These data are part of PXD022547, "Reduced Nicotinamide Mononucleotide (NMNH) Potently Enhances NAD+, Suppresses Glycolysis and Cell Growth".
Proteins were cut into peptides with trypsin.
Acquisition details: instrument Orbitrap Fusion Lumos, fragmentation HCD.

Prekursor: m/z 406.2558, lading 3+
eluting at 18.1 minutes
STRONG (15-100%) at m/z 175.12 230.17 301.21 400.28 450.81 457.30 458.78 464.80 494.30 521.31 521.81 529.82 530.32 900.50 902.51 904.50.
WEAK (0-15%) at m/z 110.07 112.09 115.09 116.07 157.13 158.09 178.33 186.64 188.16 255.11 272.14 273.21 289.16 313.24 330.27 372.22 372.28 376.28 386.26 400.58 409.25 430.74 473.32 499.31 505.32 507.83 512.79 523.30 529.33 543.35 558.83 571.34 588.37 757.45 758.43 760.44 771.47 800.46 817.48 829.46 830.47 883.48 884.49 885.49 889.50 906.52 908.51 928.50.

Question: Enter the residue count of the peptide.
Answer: Residues: 7.

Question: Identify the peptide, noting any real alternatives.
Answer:
1. [TMT6plex]-AVGNK[TMT6plex]NR (prob. 99%)

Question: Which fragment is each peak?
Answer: 230.17 -> cleaved tag | 175.12 -> y1 | 301.21 -> b1 | 457.30 -> b3 | 464.80 -> b5++ | 400.28 -> b2 | 458.78 -> y6++ | 571.34 -> b4 | 273.21 -> a1 | 400.58 -> prec-NH3+++ | 158.09 -> y1-NH3 | 800.46 -> y5-NH3 | 272.14 -> y2-NH3 | 409.25 -> y5++ | 817.48 -> y5 | 112.09 -> immonium R-NH3 | 372.28 -> a2 | 289.16 -> y2 | 372.22 -> y4-NH3++ | 543.35 -> a4

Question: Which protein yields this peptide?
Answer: ATP-dependent RNA helicase A (DHX9, Q08211), residues 25 to 31.

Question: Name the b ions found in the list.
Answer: b1, b2, b3, b4 and b5.

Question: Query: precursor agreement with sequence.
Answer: The expected m/z is 406.2557, making the error +0.2 ppm.

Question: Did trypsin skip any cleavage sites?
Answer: Yes; the enzyme missed 1, after K5.